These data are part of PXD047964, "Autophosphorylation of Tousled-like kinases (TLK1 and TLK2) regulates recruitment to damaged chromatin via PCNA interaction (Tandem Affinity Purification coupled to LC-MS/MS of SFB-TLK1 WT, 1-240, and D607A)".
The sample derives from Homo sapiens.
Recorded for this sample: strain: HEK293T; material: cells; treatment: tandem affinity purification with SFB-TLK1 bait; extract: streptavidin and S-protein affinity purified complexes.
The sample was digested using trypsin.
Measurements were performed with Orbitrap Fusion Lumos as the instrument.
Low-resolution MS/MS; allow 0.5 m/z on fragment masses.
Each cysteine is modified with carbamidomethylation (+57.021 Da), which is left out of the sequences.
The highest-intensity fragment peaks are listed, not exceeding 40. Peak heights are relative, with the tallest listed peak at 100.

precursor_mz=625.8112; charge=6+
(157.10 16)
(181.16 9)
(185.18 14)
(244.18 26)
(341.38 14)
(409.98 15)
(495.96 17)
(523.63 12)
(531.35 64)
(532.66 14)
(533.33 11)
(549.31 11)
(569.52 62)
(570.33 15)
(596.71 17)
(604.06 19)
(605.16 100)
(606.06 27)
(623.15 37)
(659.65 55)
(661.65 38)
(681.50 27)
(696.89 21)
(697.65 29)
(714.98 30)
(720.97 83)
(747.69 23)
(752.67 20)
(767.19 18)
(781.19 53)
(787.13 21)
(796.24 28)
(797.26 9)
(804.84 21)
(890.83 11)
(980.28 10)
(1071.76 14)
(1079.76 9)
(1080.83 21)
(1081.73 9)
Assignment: SPQN(+0.98)SHSHSTPSSSVRPNSPSPTALAFGDHPIVQPK [45%]; else SPQNSHSHSTPSSSVRPN(+0.98)SPSPTALAFGDHPIVQPK [20%]; else SPQ(+0.98)NSHSHSTPSSSVRPNSPSPTALAFGDHPIVQPK [5%]
Precursor neutral mass: 3748.824 Da
Fragment matches (best match):
(157.10 16) "a2 or b3++"
(181.16 9) "unassigned"
(185.18 14) "b2"
(244.18 26) "y2"
(341.38 14) "y6++"
(409.98 15) "y7++ or b4-H2O"
(495.96 17) "y9++"
(523.63 12) "unassigned"
(531.35 64) "unassigned"
(532.66 14) "b10++"
(533.33 11) "unassigned"
(549.31 11) "unassigned"
(569.52 62) "y10++"
(570.33 15) "unassigned"
(596.71 17) "unassigned"
(604.06 19) "unassigned"
(605.16 100) "y11++"
(606.06 27) "unassigned"
(623.15 37) "p-H2O^6"
(659.65 55) "y19+++ or b19+++"
(661.65 38) "y12++"
(681.50 27) "y6"
(696.89 21) "y13++"
(697.65 29) "unassigned"
(714.98 30) "unassigned"
(720.97 83) "b21+++"
(747.69 23) "unassigned"
(752.67 20) "unassigned"
(767.19 18) "unassigned"
(781.19 53) "unassigned"
(787.13 21) "unassigned"
(796.24 28) "y15++"
(797.26 9) "unassigned"
(804.84 21) "unassigned"
(890.83 11) "unassigned"
(980.28 10) "unassigned"
(1071.76 14) "b21-H2O++"
(1079.76 9) "unassigned"
(1080.83 21) "b21++"
(1081.73 9) "unassigned"